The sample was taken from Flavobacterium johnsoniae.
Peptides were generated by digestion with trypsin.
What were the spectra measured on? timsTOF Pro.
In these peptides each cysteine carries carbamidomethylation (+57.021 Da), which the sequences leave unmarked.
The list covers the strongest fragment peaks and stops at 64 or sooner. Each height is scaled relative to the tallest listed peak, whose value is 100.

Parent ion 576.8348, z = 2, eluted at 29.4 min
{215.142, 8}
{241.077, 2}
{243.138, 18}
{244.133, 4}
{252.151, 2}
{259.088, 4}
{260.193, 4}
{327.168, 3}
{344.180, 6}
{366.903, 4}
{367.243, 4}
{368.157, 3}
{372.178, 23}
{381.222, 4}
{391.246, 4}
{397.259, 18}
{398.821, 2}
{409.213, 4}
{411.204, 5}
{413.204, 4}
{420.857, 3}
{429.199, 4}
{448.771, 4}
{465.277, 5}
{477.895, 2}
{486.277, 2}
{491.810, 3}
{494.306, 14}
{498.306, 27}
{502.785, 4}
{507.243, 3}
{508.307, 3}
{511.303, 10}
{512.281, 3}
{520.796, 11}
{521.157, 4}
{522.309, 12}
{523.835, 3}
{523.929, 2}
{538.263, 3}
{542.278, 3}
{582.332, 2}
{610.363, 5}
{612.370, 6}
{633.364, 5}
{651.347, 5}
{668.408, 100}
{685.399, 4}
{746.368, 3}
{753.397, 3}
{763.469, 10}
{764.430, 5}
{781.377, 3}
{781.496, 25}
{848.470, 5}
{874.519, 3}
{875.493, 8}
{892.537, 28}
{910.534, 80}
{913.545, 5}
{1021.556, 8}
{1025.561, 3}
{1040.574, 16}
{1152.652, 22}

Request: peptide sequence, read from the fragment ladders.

From precursor m/z 576.8348 and charge 2+, the neutral mass comes to 1151.655 Da.

y series | from C-terminus | start H2O + H+ (19.018):
y2 260.193: +241.175 = a gap, perhaps K + L/I
y3 397.259: +137.066 = H
y4 498.306: +101.047 = T
y6 668.408: +170.102 = a gap, perhaps A + V, or G + L/I
y7 781.496: +113.088 = L/I
y8 910.534: +129.038 = E
Final y -> MH+: 242.13 = a gap, perhaps E + L/I, or K + N

From a start of one proton (1.007), the b ions read from the N-terminal end:
b2 243.138: +242.131 = a gap, perhaps E + L/I, or K + N
b3 372.178: +129.040 = E
b5 542.278: +170.100 = a gap, perhaps A + V, or G + L/I

From b 542.278, y 668.408 and the neutral mass: 57.02 = G
From b 542.278, y 498.306 and the neutral mass: 113.09 = L/I

Sequence with mass gaps: {242.131}ELGLTH{241.175}. L is written for L/I.

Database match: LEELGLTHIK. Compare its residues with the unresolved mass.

242.131 Da is LE, whose residues add up to 242.127.
241.175 Da is IK, whose residues add up to 241.179.
Whole peptide: calculated 1151.655 Da, measured 1151.655.

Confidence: near certain
Annotation: a(2) at 215.142, b(2) at 243.138, y(2) at 260.193, a(3) at 344.180, b(3) at 372.178, y(7) 2+ at 391.246, y(3) at 397.259, internal-EELG at 429.199, y(4) at 498.306, b(5) at 542.278, y(6) at 668.408, y(7)-H2O at 763.469, y(7) at 781.496, y(8)-H2O at 892.537, y(8) at 910.534, y(9)-H2O at 1021.556